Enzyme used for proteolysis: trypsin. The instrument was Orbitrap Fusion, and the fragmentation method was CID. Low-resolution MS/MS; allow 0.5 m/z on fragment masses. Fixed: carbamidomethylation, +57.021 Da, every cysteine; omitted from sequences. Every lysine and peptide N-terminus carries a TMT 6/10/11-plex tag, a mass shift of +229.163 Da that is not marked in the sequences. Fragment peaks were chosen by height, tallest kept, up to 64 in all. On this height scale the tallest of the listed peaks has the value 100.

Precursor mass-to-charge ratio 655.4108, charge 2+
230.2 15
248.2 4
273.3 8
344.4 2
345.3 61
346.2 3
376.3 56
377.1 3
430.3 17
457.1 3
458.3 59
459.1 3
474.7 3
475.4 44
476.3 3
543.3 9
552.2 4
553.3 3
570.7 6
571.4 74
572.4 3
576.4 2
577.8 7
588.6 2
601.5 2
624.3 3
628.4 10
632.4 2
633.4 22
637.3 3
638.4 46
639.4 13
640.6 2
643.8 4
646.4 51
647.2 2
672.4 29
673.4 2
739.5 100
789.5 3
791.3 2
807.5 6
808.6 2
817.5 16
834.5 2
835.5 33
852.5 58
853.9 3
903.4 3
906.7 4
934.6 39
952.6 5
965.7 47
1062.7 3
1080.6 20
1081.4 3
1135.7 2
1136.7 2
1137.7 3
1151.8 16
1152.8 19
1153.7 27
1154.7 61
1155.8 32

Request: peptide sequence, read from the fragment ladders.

Precursor m/z = 655.4108, charge = 2+, neutral mass = 1308.807 Da.

Starting from water plus a proton (19.018), the y series reads from the C-terminus:
y1 376.3: +357.3 = K(+229.16)
y2 475.4: +99.1 = V
y3 638.4: +163.0 = Y
y4 739.5: +101.1 = T
y5 852.5: +113.0 = L/I
y6 965.7: +113.2 = L/I
Gap from the last y ion to MH+: 344.1 = D with the terminal +229.16

Take a proton (1.007) as the start and read the b series from the N-terminus:
b1 345.3: +344.3 = D with the terminal +229.16
b2 458.3: +113.0 = L/I
b3 571.4: +113.1 = L/I
b4 672.4: +101.0 = T
b5 835.5: +163.1 = Y
b6 934.6: +99.1 = V
Mass difference, last b ion to MH+ minus H2O: 357.2 = K(+229.16)

The matching sequence is DLLTYVK, which has a calculated mass of 1308.806 Da. Telling L from I takes more than these masses.

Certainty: 99%
Explained peaks: {"b(1)": 345.3, "y(1)": 376.3, "a(2)": 430.3, "b(2)": 458.3, "y(2)": 475.4, "y(2) 13C": 476.3, "a(3)": 543.3, "b(3)": 571.4, "b(3) 13C": 572.4, "y(3)": 638.4, "y(3) 13C": 639.4, "p-H2O 2+": 646.4, "b(4)": 672.4, "b(4) 13C": 673.4, "y(4)": 739.5, "a(5)": 807.5, "b(5)-H2O": 817.5, "y(5)-H2O": 834.5, "b(5)": 835.5, "y(5)": 852.5, "b(6)": 934.6, "y(6)": 965.7}